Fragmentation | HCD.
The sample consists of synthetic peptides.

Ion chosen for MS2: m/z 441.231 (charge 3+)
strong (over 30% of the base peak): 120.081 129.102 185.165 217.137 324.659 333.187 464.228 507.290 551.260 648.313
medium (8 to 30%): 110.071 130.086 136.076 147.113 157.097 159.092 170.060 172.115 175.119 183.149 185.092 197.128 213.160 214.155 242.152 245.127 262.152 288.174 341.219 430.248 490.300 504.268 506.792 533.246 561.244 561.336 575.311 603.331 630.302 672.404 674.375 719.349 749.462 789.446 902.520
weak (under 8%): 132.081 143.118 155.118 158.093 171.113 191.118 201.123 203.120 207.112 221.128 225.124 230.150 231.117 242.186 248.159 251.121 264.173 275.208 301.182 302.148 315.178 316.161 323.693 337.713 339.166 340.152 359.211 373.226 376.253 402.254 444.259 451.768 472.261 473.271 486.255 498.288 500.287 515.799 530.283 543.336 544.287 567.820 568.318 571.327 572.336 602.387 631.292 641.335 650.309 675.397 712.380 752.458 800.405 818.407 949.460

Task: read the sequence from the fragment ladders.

Given a precursor m/z of 441.231 and a charge of 3+, the neutral mass equals 1320.671 Da.

y ladder as read from the C-terminus, with water plus a proton (19.018) as the base:
y1 175.119: +156.101 = R
y2 262.152: +87.033 = S
y3 333.187: +71.035 = A
y4 464.228: +131.041 = M
y5 551.260: +87.032 = S
y6 648.313: +97.053 = P
y7 719.349: +71.036 = A
y8 818.407: +99.058 = V
y9 949.460: +131.053 = M
Spacing between the final y ion and MH+: 372.22 = a stretch of undetermined residues

For the b series, read from the N-terminus and start from a proton (1.007):
b2 245.127: +244.120 = a gap that may be F + P, or L/I + M (this step gives no order)
b3 373.226: +128.099 = K
b4 504.268: +131.042 = M
b5 603.331: +99.063 = V
b6 674.375: +71.044 = A

That gives <gap 244.120>KMVAPSMASR; these steps do not settle the rest.

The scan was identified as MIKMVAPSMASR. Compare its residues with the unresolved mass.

Gap 244.120 -> MI (244.125)
Calculated mass 1320.672 Da; observed 1320.671 Da.

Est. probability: 0.99
Annotated peaks:
158.093	y1-NH3
175.119	y1
217.137	a2
245.127	b2
262.152	y2
315.178	y3-H2O
316.161	y3-NH3
324.659	y6++
333.187	y3
359.211	int(KMV)
373.226	b3
430.248	int(KMVA)
464.228	y4
486.255	b4-H2O
504.268	b4
533.246	y5-H2O
551.260	y5
603.331	b5
630.302	y6-H2O
631.292	y6-NH3
648.313	y6
674.375	b6
719.349	y7
800.405	y8-H2O
818.407	y8
949.460	y9